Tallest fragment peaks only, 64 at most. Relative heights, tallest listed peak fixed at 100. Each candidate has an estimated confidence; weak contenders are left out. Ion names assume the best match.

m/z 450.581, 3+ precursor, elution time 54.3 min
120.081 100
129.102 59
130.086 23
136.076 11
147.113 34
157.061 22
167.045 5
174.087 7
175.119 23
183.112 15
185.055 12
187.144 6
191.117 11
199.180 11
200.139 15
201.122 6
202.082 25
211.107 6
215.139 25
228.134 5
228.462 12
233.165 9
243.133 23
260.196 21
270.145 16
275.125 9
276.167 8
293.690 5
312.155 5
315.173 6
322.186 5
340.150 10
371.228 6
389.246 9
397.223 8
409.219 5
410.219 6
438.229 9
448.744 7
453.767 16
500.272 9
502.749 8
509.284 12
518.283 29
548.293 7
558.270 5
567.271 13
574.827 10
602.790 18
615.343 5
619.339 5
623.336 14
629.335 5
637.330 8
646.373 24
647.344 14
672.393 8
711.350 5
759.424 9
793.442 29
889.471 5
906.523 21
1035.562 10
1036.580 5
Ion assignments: 147.113: y1 | 260.196: y2 | 518.283: y4 | 646.373: y5 | 793.442: y6 | 397.223: y6++ | 906.523: y7 | 453.767: y7++ | 1035.562: y8 | 574.827: y9++ | 202.082: b2 | 129.102: y1-H2O | 130.086: y1-NH3 | 371.228: y3-H2O | 500.272: y4-H2O | 315.173: y5-NH3++ | 509.284: y8-H2O++ | 623.336: y10-NH3++ | 185.055: b2-NH3 | 174.087: a2 | 200.139: int. NL-CO | 215.139: int. LE-CO | 228.134: int. NL | 243.133: int. LE | 120.081: immonium F
Likeliest peptide: SNLELFKEELK (very high, 99%)
Modifications: none; Molecular formula: C61H100N14O20; Matched intensity: 61%; Cleavages seen: 8 of 10; Protein's organism: Homo sapiens; Stretches of unproven order: S1-N2

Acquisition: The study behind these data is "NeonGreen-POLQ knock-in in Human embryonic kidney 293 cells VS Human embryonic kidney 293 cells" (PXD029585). Species sampled: Homo sapiens. Experimental condition: strain: HEK-293T; material: nuclear extract; extract: mNeonGreen-Trap immunoprecipitation. Enzymatic digestion was performed using trypsin. Recorded with HCD fragmentation (instrument: Orbitrap Exploris 480).